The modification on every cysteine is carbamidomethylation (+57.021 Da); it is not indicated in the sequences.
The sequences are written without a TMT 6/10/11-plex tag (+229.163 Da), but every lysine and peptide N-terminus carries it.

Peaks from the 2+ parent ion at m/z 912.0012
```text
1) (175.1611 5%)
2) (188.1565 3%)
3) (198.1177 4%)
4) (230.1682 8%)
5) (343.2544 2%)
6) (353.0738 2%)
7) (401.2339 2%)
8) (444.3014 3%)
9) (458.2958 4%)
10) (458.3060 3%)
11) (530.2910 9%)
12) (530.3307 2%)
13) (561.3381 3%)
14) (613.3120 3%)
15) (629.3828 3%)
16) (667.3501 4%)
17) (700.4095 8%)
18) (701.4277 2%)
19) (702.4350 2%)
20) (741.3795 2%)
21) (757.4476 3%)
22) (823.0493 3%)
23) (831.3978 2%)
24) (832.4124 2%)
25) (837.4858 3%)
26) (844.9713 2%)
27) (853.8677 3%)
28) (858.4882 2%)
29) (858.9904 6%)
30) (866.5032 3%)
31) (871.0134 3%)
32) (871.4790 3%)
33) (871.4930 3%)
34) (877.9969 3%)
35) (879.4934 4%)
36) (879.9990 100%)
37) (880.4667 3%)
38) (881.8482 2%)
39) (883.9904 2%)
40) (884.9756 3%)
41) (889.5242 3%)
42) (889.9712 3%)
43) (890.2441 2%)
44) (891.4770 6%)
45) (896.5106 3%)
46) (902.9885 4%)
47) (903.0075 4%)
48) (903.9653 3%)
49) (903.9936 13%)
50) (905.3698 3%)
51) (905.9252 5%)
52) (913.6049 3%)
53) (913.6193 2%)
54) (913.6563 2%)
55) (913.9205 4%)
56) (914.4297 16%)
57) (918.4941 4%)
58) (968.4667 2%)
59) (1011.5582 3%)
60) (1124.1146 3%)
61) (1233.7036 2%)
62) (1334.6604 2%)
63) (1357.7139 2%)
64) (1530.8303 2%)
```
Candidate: LNATAGTAEEM[Oxidation]LK
Reliability: uncertain
Could also be: -
Peak identities:
```text
1) (175.1611 5%) ?
2) (188.1565 3%) ?
3) (198.1177 4%) ?
4) (230.1682 8%) cleaved tag
5) (343.2544 2%) b1
6) (353.0738 2%) ?
7) (401.2339 2%) ?
8) (444.3014 3%) ?
9) (458.2958 4%) ?
10) (458.3060 3%) ?
11) (530.2910 9%) ?
12) (530.3307 2%) ?
13) (561.3381 3%) ?
14) (613.3120 3%) ?
15) (629.3828 3%) b4
16) (667.3501 4%) ?
17) (700.4095 8%) b5
18) (701.4277 2%) ?
19) (702.4350 2%) ?
20) (741.3795 2%) ?
21) (757.4476 3%) b6
22) (823.0493 3%) ?
23) (831.3978 2%) ?
24) (832.4124 2%) ?
25) (837.4858 3%) ?
26) (844.9713 2%) ?
27) (853.8677 3%) ?
28) (858.4882 2%) b7
29) (858.9904 6%) ?
30) (866.5032 3%) ?
31) (871.0134 3%) ?
32) (871.4790 3%) ?
33) (871.4930 3%) ?
34) (877.9969 3%) ?
35) (879.4934 4%) ?
36) (879.9990 100%) precursor-CH4SO++
37) (880.4667 3%) ?
38) (881.8482 2%) ?
39) (883.9904 2%) ?
40) (884.9756 3%) ?
41) (889.5242 3%) ?
42) (889.9712 3%) ?
43) (890.2441 2%) ?
44) (891.4770 6%) ?
45) (896.5106 3%) ?
46) (902.9885 4%) precursor-H2O++
47) (903.0075 4%) ?
48) (903.9653 3%) ?
49) (903.9936 13%) ?
50) (905.3698 3%) ?
51) (905.9252 5%) ?
52) (913.6049 3%) ?
53) (913.6193 2%) ?
54) (913.6563 2%) ?
55) (913.9205 4%) ?
56) (914.4297 16%) ?
57) (918.4941 4%) ?
58) (968.4667 2%) ?
59) (1011.5582 3%) ?
60) (1124.1146 3%) ?
61) (1233.7036 2%) ?
62) (1334.6604 2%) b11
63) (1357.7139 2%) ?
64) (1530.8303 2%) ?
```

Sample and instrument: Conditions of this sample: organism: Haematococcus pluvialis; material: extracellular vesicles from culture medium; treatment: high light (350 µmol/m2/s) and sodium acetate (45 mM) stress; extract: exosome protein extraction kit, tryptic peptides; method: TMT labelling, HPLC fractionation, LC-MS/MS. Cleavage enzyme: trypsin.